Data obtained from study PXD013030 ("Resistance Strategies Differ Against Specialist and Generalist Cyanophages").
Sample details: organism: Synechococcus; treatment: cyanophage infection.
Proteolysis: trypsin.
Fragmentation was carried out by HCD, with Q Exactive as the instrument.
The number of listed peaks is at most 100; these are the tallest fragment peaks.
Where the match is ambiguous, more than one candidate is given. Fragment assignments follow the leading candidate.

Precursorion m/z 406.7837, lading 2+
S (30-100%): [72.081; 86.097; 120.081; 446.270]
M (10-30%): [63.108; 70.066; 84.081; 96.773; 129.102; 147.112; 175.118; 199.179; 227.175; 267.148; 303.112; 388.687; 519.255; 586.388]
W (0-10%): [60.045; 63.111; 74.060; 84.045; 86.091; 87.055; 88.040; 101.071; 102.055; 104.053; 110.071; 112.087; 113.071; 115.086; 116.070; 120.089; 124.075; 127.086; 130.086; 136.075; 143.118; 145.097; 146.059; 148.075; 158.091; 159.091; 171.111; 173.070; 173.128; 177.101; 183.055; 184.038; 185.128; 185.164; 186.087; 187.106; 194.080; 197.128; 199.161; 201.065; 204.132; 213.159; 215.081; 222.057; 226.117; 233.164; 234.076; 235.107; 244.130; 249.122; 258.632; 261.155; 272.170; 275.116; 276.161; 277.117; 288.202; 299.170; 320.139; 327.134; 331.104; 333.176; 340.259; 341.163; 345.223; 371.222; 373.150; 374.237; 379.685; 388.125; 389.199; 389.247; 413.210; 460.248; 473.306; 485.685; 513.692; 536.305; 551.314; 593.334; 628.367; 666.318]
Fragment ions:
* 147.112 = y1
* 261.155 = y2
* 374.237 = y3
* 473.306 = y4
* 586.388 = y5
* 227.175 = b2
* 340.259 = b3
* 129.102 = y1-H2O
* 130.086 = y1-NH3
* 244.130 = y2-NH3
* 199.179 = a2
* 72.081 = immonium V
* 84.081 = immonium K-NH3
* 86.097 = immonium L/I
* 87.055 = immonium N
Top hit: LLLVLNK
Match confidence: 50%
Runners-up: ILIVINK, probability 50%
Leucine and isoleucine cannot be told apart here.
Measured neutral mass: 811.553 Da